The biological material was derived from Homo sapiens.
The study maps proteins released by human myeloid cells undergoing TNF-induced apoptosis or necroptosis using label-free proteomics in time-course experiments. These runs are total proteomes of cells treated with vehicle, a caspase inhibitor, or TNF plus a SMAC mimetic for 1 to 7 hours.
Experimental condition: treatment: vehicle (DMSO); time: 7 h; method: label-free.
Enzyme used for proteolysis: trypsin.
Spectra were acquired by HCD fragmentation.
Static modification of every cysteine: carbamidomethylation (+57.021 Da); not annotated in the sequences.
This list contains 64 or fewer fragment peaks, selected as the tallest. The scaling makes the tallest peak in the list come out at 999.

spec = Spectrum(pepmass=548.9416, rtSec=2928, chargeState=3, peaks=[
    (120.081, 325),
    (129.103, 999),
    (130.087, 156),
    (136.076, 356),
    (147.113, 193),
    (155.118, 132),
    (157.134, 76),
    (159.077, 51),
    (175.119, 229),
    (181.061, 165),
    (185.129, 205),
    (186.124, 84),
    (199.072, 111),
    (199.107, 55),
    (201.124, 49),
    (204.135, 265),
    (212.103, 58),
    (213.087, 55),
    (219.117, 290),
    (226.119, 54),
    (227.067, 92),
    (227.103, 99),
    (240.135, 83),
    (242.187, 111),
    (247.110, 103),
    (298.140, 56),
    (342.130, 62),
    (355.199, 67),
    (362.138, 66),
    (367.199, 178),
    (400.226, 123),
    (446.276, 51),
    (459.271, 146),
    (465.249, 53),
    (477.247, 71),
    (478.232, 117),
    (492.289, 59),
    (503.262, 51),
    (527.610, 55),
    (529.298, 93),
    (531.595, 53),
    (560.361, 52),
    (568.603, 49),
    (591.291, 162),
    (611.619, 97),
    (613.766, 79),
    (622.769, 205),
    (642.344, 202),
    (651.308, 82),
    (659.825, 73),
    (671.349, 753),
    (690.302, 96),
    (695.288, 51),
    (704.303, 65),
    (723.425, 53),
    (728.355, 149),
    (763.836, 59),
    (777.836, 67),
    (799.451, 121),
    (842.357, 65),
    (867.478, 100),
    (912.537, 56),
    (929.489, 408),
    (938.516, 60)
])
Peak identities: 175.119 is y1, 219.117 is a2, 247.110 is b2, 298.140 is b3-CH4SO, 362.138 is b3, 465.249 is y8++, 527.610 is precursor-CH4SO+++, 529.298 is y9++, 591.291 is y5, 642.344 is y11++, 929.489 is y8
Possible sequences:
1) M[Oxidation]VDPEKPQLGMIDR (0.90)
Modified residues: oxidation on M1; Bonds covered: 6 of 13; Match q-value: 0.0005; Source protein: Poly [ADP-ribose] polymerase 1 (PARP1, P09874); Residues: 143-156; Species: Homo sapiens; Observed mass: 1643.803 Da; Order not fixed by the main ion series: M1-V2, P4-E5, P7-L9, G10-D13